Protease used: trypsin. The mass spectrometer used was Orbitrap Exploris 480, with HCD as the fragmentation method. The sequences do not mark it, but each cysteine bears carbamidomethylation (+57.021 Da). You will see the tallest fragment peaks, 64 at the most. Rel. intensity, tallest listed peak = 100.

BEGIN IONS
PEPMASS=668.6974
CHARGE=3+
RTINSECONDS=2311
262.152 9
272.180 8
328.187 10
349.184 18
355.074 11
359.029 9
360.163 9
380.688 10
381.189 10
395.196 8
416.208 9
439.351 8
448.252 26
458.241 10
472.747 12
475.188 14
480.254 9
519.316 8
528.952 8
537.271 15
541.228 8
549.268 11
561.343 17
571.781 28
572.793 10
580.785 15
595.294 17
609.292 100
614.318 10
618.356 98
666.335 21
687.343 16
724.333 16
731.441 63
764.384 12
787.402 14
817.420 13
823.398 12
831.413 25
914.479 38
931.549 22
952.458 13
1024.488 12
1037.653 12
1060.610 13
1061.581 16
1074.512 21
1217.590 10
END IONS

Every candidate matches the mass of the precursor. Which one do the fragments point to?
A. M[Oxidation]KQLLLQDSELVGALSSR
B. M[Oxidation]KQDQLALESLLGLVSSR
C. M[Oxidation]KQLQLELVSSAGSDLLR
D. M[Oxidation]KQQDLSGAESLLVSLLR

Answer B: M[Oxidation]KQDQLALESLLGLVSSR. Per candidate, the matched b and y ions number 2 for A, 14 for B, 0 for C and 1 for D.

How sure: 99%
Peak identities:
618.36 → y6
731.44 → y7
571.78 → b10-H2O^2
448.25 → y4
831.41 → b7
931.55 → y9
349.18 → y3
561.34 → y5
537.27 → b9^2
580.79 → b10^2
1060.61 → y10
472.75 → b8^2
380.69 → b6^2
416.21 → b7^2
262.15 → y2